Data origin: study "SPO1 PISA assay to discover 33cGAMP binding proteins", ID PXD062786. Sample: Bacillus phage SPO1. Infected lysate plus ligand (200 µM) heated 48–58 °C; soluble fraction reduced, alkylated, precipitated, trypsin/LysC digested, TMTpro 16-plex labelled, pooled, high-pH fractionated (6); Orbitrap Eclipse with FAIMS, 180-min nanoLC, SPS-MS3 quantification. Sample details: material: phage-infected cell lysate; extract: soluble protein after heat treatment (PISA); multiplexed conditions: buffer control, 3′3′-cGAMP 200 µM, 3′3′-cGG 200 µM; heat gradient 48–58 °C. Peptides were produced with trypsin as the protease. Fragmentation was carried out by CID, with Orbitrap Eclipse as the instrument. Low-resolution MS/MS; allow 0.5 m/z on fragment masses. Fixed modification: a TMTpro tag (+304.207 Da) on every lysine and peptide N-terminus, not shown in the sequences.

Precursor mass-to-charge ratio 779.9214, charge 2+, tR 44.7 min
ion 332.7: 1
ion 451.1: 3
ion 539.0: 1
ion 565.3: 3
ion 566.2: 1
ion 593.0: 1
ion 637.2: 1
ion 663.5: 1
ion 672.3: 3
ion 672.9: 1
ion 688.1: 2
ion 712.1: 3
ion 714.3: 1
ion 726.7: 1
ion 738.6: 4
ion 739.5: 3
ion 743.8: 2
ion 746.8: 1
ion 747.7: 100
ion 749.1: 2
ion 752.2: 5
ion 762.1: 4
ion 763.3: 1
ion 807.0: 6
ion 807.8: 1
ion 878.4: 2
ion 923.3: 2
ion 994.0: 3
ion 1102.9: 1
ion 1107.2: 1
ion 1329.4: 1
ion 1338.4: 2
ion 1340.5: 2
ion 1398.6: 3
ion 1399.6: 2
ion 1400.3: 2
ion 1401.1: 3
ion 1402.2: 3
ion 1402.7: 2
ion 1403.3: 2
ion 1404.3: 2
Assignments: 451.1: y1, 565.3: y2, 752.2: b4
Proposed sequence: M[Oxidation]NADLENK [90%]
Mods: oxidation on M1
Calculated monoisotopic mass: 1557.8318 Da
Mass error: -2.3 ppm
Bond coverage: 3 of 7
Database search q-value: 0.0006
Observed mass: 1557.828 Da